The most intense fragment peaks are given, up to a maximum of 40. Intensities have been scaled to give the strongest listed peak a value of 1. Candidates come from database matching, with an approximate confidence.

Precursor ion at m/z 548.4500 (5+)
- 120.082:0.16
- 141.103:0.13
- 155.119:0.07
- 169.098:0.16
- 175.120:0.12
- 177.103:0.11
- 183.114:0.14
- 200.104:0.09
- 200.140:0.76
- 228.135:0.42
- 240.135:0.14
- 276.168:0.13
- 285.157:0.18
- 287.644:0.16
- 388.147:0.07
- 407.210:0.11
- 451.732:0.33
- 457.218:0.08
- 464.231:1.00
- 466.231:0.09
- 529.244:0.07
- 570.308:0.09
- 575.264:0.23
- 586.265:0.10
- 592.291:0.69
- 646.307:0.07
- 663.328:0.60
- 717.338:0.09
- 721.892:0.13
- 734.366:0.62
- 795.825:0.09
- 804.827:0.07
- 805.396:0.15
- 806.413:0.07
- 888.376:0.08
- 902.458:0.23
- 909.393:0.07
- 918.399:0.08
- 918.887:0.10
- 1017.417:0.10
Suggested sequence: NLGFGGGSEENKEEGGASDPAAAQGMTR as its M+1 isotope, probability 80%; or NLGFGGGSEEN(+0.98)KEEGGASDPAAAQGMTR, probability 10%
Protein: Complexin-4 (CPLX4, Q7Z7G2)
Organism: Homo sapiens
Precursor neutral mass: 2737.214 Da (M+1 peak)
Ion assignments (best match):
Imm-F: 120.082
PA-CO internal: 141.103
PA internal: 169.098
y1: 175.120
AQ internal: 200.104
a2: 200.140
b2: 228.135
PAA internal: 240.135
y2: 276.168
b3: 285.157
y5-H2O++: 287.644
y3: 407.210
y9++: 451.732
y4: 464.231
b6-NH3: 529.244
y5-NH3: 575.264
b7-NH3: 586.265
y5: 592.291
y6-NH3: 646.307
y6: 663.328
y7-NH3: 717.338
y7: 734.366
y8: 805.396
y9: 902.458
b19-H2O++: 909.393
b19++: 918.399

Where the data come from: Species: Homo sapiens. The protease used was trypsin. Fragmentation type: HCD.